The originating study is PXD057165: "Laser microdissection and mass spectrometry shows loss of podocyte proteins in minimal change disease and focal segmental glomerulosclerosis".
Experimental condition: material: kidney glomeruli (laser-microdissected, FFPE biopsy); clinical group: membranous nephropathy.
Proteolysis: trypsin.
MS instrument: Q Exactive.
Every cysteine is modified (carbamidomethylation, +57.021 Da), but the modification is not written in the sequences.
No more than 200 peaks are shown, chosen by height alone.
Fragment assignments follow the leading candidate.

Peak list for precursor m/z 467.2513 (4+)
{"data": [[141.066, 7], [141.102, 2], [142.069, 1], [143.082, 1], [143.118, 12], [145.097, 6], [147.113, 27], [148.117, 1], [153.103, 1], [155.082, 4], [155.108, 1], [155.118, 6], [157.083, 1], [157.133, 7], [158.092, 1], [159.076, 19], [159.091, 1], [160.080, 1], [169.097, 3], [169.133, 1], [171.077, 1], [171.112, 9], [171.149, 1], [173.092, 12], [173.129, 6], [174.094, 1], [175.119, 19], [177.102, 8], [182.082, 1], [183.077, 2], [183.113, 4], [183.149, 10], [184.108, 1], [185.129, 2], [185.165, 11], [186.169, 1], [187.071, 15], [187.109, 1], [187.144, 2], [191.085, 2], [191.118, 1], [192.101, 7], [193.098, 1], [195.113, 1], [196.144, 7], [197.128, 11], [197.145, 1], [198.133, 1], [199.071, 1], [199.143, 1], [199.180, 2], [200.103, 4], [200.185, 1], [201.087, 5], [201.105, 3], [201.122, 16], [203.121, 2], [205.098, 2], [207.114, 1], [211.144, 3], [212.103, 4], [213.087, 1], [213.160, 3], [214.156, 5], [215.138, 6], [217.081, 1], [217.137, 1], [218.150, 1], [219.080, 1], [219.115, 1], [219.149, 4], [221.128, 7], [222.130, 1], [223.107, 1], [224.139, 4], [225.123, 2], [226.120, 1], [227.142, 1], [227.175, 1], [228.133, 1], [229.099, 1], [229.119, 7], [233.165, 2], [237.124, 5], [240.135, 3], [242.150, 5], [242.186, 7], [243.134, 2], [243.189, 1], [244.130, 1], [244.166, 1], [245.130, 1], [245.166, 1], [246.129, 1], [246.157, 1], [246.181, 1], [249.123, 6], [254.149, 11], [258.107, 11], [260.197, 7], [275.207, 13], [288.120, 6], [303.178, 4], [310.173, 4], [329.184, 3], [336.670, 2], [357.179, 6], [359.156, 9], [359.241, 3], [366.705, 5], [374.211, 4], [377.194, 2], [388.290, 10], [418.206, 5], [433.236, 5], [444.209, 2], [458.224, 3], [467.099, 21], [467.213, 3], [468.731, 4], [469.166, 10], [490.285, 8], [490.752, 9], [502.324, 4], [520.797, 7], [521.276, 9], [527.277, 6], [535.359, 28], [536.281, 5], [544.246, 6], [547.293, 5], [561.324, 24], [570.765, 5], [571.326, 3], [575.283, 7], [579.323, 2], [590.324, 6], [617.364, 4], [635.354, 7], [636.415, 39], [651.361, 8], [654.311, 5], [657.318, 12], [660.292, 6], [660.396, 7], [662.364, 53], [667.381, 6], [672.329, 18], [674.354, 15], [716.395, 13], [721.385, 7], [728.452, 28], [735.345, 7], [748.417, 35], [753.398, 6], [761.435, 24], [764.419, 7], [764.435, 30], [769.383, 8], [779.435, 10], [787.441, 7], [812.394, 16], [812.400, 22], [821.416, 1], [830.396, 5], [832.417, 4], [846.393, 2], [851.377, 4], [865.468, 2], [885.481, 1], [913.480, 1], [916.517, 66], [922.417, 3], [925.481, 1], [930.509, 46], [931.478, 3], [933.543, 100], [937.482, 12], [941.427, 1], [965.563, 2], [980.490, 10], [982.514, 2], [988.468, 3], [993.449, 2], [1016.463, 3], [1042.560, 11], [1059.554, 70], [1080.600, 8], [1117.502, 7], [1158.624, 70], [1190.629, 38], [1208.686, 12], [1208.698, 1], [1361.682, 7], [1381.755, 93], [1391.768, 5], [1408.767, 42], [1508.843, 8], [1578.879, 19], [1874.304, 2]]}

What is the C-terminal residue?
Lysine, written K.

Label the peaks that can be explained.
* 147.113 = y1+
* 275.207 = y2+
* 388.290 = y3+
* 535.359 = y4+
* 636.415 = y5+
* 965.563 = y8+
* 1080.600 = y9+
* 1208.686 = y10+
* 1408.767 = y12+
* 1578.879 = y14+
* 159.076 = b2+
* 288.120 = b3+
* 359.156 = b4+
* 458.224 = b5+
* 988.468 = b10+
* 1117.502 = b11+
* 141.066 = b2-H2O+
* 657.318 = b13-H2O++
* 142.069 = b2-H2O+ M+1
* 148.117 = y1+ M+1
* 160.080 = b2+ M+1

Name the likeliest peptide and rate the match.
TGEAVAEKDSEITFIKK
ID confidence: 99%